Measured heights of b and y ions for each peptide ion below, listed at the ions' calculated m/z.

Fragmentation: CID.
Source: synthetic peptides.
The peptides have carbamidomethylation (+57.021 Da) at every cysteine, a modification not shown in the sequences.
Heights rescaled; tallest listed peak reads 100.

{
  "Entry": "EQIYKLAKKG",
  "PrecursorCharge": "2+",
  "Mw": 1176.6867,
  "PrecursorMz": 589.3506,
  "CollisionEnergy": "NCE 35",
  "peaks": [[204.134, 33, "y2"], [258.108, 20, "b2"], [258.679, 2, "y5++"], [322.726, 2, "y6++"], [332.229, 13, "y3"], [371.193, 10, "b3"], [388.221, 1, "b6++"], [403.266, 16, "y4"], [404.258, 7, "y7++"], [423.740, 6, "b7++"], [460.800, 18, "y8++"], [487.787, 35, "b8++"], [516.350, 63, "y5"], [524.829, 41, "y9++"], [534.256, 25, "b4"], [551.835, 100, "b9++"], [644.445, 35, "y6"], [662.351, 4, "b5"], [775.435, 15, "b6"], [807.509, 60, "y7"], [846.472, 39, "b7"], [920.593, 47, "y8"], [974.567, 46, "b8"]]
}

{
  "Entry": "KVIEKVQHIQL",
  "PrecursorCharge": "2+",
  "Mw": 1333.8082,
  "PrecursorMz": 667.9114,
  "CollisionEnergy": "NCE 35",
  "peaks": [[228.171, 1, "b2"], [260.160, 6, "y2"], [341.255, 3, "b3"], [373.245, 4, "y3"], [433.266, 1, "y7++"], [470.297, 5, "b4"], [481.793, 3, "b8++"], [497.788, 2, "y8++"], [510.303, 16, "y4"], [538.335, 25, "b9++"], [554.330, 17, "y9++"], [598.392, 7, "b5"], [602.364, 100, "b10++"], [603.864, 40, "y10++"], [638.362, 15, "y5"], [697.461, 10, "b6"], [737.430, 12, "y6"], [825.519, 13, "b7"], [865.525, 11, "y7"], [962.578, 17, "b8"], [994.568, 12, "y8"], [1075.662, 37, "b9"], [1107.652, 17, "y9"], [1206.720, 4, "y10"]]
}

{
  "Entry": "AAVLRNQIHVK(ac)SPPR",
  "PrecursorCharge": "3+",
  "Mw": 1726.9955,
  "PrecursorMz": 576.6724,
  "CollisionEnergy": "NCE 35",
  "peaks": [[175.119, 5, "y1"], [185.116, 1, "y3++"], [228.632, 3, "y4++"], [242.150, 12, "b3"], [256.171, 2, "b5++"], [272.172, 3, "y2"], [313.685, 4, "y5++"], [355.234, 4, "b4"], [363.219, 22, "y6++"], [369.224, 21, "y3"], [377.222, 14, "b7++"], [431.748, 65, "y7++"], [433.764, 5, "b8++"], [456.257, 55, "y4"], [488.290, 38, "y8++"], [502.293, 78, "b9++"], [511.335, 13, "b5"], [552.320, 34, "y9++"], [609.341, 10, "y10++"], [625.378, 9, "b6"], [626.362, 96, "y5"], [636.880, 53, "b11++"], [680.396, 22, "b12++"], [687.392, 17, "y11++"], [725.430, 100, "y6"], [728.923, 4, "b13++"], [743.934, 43, "y12++"], [753.437, 26, "b7"], [777.449, 27, "b14++"], [793.468, 17, "y13++"], [862.489, 35, "y7"], [866.521, 79, "b8"], [975.573, 4, "y8"], [1003.580, 16, "b9"], [1102.648, 2, "b10"], [1103.632, 2, "y9"]]
}

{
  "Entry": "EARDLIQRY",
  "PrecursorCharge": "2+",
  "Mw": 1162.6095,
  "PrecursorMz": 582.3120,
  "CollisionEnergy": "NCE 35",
  "peaks": [[182.081, 1, "y1"], [338.182, 2, "y2"], [357.188, 5, "b3"], [466.241, 8, "y3"], [472.215, 17, "b4"], [482.272, 7, "y7++"], [491.775, 28, "b8++"], [517.791, 100, "y8++"], [692.409, 20, "y5"], [698.383, 5, "b6"], [807.436, 8, "y6"], [826.442, 7, "b7"], [982.543, 1, "b8"]]
}

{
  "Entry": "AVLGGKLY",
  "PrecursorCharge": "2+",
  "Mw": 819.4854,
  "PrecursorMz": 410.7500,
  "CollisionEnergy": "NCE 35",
  "peaks": [[171.113, 33, "b2"], [182.081, 4, "y1"], [284.197, 16, "b3"], [325.697, 38, "y6++"], [341.218, 5, "b4"], [375.231, 2, "y7++"], [480.282, 8, "y4"], [537.303, 40, "y5"], [639.419, 7, "b7"], [650.387, 100, "y6"]]
}

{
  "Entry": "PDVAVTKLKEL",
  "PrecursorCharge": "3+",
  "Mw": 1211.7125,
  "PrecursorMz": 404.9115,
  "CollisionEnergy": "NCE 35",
  "peaks": [[132.102, 5, "y1"], [213.087, 7, "b2"], [251.665, 16, "y4++"], [261.145, 1, "y2"], [312.155, 6, "b3"], [315.713, 3, "y5++"], [366.237, 6, "y6++"], [383.193, 10, "b4"], [389.239, 14, "y3"], [415.771, 2, "y7++"], [451.289, 7, "y8++"], [476.795, 3, "b9++"], [482.261, 5, "b5"], [500.824, 29, "y9++"], [502.324, 16, "y4"], [541.316, 100, "b10++"], [558.337, 20, "y10++"], [583.309, 2, "b6"], [630.419, 5, "y5"], [731.466, 4, "y6"], [830.535, 2, "y7"], [901.572, 1, "y8"]]
}

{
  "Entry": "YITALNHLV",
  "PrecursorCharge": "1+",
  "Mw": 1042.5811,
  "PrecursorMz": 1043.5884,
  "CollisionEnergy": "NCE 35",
  "peaks": [[368.229, 5, "y3"], [449.239, 1, "b4"], [482.272, 7, "y4"], [562.324, 3, "b5"], [595.356, 3, "y5"], [666.393, 5, "y6"], [676.366, 3, "b6"], [767.441, 11, "y7"], [813.425, 58, "b7"], [880.525, 2, "y8"], [926.509, 100, "b8"]]
}

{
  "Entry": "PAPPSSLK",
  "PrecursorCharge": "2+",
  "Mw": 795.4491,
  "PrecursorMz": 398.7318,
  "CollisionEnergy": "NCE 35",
  "peaks": [[169.097, 28, "b2"], [314.687, 79, "y6++"], [531.314, 5, "y5"], [628.366, 100, "y6"], [650.351, 1, "b7"], [699.404, 4, "y7"]]
}

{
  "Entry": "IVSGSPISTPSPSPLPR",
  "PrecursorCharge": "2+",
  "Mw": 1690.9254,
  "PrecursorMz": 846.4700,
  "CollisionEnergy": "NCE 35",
  "peaks": [[272.172, 6, "y2"], [300.192, 1, "b3"], [385.256, 1, "y3"], [444.245, 14, "b5"], [482.309, 13, "y4"], [541.298, 3, "b6"], [569.341, 2, "y5"], [576.325, 1, "y11++"], [624.851, 36, "y12++"], [654.382, 18, "b7"], [666.393, 25, "y6"], [668.367, 5, "y13++"], [696.878, 6, "y14++"], [740.394, 64, "y15++"], [741.414, 7, "b8"], [753.425, 5, "y7"], [789.928, 5, "y16++"], [850.478, 17, "y8"], [951.526, 32, "y9"], [1026.547, 9, "b11"], [1038.558, 52, "y10"], [1151.642, 3, "y11"], [1210.631, 5, "b13"], [1248.695, 100, "y12"], [1335.727, 5, "y13"], [1392.748, 5, "y14"], [1420.768, 11, "b15"], [1479.780, 13, "y15"], [1517.821, 1, "b16"]]
}

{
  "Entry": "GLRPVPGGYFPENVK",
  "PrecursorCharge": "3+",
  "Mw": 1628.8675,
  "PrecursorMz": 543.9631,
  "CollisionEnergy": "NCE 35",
  "peaks": [[293.663, 18, "y5++"], [310.698, 2, "b6++"], [327.214, 1, "b3"], [367.719, 20, "b8++"], [448.729, 4, "y7++"], [449.251, 33, "b9++"], [477.240, 6, "y8++"], [489.267, 2, "y4"], [522.785, 94, "b10++"], [523.335, 100, "b5"], [554.277, 18, "y10++"], [571.311, 2, "b11++"], [586.320, 83, "y5"], [635.833, 1, "b12++"], [652.338, 2, "y12++"], [677.409, 5, "b7"], [692.854, 2, "b13++"], [730.388, 1, "y13++"], [733.388, 25, "y6"], [734.431, 18, "b8"], [742.388, 6, "b14++"], [896.451, 2, "y7"], [897.494, 17, "b9"], [1010.494, 1, "y9"], [1044.562, 6, "b10"]]
}

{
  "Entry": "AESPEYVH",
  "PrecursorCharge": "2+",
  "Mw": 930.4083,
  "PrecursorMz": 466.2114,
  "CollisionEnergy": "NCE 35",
  "peaks": [[156.077, 2, "y1"], [201.087, 46, "b2"], [288.119, 27, "b3"], [322.656, 8, "y5++"], [366.172, 54, "y6++"], [385.172, 2, "b4"], [418.208, 4, "y3"], [430.693, 2, "y7++"], [514.214, 1, "b5"], [547.251, 2, "y4"], [644.304, 51, "y5"], [731.336, 100, "y6"], [776.346, 1, "b7"]]
}

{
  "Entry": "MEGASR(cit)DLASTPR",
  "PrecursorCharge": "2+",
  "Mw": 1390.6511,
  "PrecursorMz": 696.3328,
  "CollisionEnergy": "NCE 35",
  "peaks": [[261.090, 17, "b2"], [272.172, 41, "y2"], [318.112, 14, "b3"], [373.219, 39, "y3"], [374.650, 4, "b7++"], [389.149, 16, "b4"], [431.192, 3, "b8++"], [458.746, 7, "y8++"], [460.251, 79, "y4"], [466.711, 2, "b9++"], [476.181, 5, "b5"], [502.262, 2, "y9++"], [510.227, 2, "b10++"], [531.289, 74, "y5"], [537.781, 2, "y10++"], [560.751, 1, "b11++"], [566.291, 51, "y11++"], [609.277, 7, "b12++"], [630.813, 13, "y12++"], [633.266, 15, "b6"], [644.373, 37, "y6"], [748.293, 16, "b7"], [759.400, 100, "y7"], [861.377, 18, "b8"], [916.485, 31, "y8"], [932.414, 27, "b9"], [1003.517, 51, "y9"], [1019.446, 21, "b10"], [1074.554, 6, "y10"], [1120.494, 22, "b11"], [1131.575, 31, "y11"], [1217.547, 1, "b12"], [1260.618, 2, "y12"]]
}

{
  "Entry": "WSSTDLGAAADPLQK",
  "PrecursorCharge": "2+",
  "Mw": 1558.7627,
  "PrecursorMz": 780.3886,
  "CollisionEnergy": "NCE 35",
  "peaks": [[274.119, 3, "b2"], [275.171, 3, "y2"], [388.255, 2, "y3"], [485.308, 95, "y4"], [549.793, 2, "y11++"], [577.225, 13, "b5"], [600.335, 48, "y5"], [671.372, 55, "y6"], [687.349, 4, "y14++"], [690.309, 20, "b6"], [742.409, 70, "y7"], [747.331, 11, "b7"], [813.446, 26, "y8"], [818.368, 15, "b8"], [870.468, 100, "y9"], [889.405, 22, "b9"], [960.442, 18, "b10"], [983.552, 33, "y10"], [1075.469, 67, "b11"], [1098.579, 13, "y11"], [1199.627, 9, "y12"], [1285.606, 11, "b13"], [1286.659, 19, "y13"], [1373.691, 4, "y14"], [1413.664, 11, "b14"]]
}

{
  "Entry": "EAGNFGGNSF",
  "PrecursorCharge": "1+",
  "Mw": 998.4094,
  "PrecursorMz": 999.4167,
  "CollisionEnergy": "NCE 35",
  "peaks": [[372.151, 1, "b4"], [424.183, 3, "y4"], [481.204, 13, "y5"], [519.220, 17, "b5"], [576.241, 9, "b6"], [628.273, 54, "y6"], [633.263, 6, "b7"], [742.315, 14, "y7"], [747.306, 19, "b8"], [799.337, 100, "y8"], [834.338, 51, "b9"], [870.374, 3, "y9"]]
}